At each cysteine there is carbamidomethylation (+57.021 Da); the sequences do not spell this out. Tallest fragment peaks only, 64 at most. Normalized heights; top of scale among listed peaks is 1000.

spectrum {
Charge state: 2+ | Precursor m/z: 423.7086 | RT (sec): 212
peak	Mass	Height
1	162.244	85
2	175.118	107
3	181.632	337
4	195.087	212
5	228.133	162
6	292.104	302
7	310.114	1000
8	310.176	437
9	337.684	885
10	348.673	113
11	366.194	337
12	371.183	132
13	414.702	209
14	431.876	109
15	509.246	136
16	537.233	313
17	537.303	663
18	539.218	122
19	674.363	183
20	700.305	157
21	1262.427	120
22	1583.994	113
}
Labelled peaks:
195.087	internal GH
228.133	internal LN
292.104	b3-H2O
310.114	b3
310.176	y2
337.684	y5++
366.194	y6++
414.702	precursor-H2O++
537.303	y4
674.363	y5
700.305	b6
Likeliest peptide: DGHLNYK (high, 99%)
Modified residues: none
Matched intensity: 73%
Backbone bonds with an ion: 5 of 6
Protein match: Cell wall protein CWP1 (CWP1, P28319)
Neutral mass: 845.403 Da

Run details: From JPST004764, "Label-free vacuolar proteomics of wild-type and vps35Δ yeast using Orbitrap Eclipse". Origin (species): Saccharomyces cerevisiae. Sample conditions: strain: BY4741; material: isolated vacuoles; genotype: vps35 deletion; time: stationary phase. Proteins were proteolysed with trypsin. How were the spectra acquired? On Orbitrap Eclipse, using HCD.